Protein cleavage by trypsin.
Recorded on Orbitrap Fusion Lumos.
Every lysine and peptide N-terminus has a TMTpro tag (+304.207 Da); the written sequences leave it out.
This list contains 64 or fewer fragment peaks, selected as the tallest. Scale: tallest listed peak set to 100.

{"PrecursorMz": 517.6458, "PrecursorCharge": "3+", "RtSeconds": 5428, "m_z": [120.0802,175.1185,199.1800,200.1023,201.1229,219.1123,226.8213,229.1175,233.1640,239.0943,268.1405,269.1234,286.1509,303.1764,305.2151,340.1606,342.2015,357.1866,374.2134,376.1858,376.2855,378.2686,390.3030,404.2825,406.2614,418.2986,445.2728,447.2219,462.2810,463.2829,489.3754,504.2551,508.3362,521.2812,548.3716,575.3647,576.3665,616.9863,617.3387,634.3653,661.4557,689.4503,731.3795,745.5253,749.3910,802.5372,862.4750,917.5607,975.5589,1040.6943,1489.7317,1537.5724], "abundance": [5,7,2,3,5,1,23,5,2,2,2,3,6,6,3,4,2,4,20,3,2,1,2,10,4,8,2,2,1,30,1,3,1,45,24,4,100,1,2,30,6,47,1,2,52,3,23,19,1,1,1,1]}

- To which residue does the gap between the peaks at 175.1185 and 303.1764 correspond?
  Spacing 128.0579 -> glutamine (Q), residue mass 128.0586.

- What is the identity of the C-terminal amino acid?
  Arginine [R].

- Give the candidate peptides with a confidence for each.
  TGLILDIFAQR (0.99)

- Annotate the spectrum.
  - imm. F, 120.0802
- y1, 175.1185
- int(AQ), 200.1023
- int(LD-CO), 201.1229
- int(FA), 219.1123
- int(LD), 229.1175
- y2-NH3, 286.1509
- y2, 303.1764
- cleaved tag, 305.2151
- int(ILD), 342.2015
- y3-NH3, 357.1866
- y3, 374.2134
- int(DIF), 376.1858
- a1, 378.2686
- b1, 406.2614
- b2-H2O, 445.2728
- int(DIFA), 447.2219
- b2, 463.2829
- y4-NH3, 504.2551
- y4, 521.2812
- a3, 548.3716
- b3, 576.3665
- y5-NH3, 617.3387
- y5, 634.3653
- a4, 661.4557
- b4, 689.4503
- y6-H2O, 731.3795
- y6, 749.3910
- b5, 802.5372
- y7, 862.4750
- b6, 917.5607
- y8, 975.5589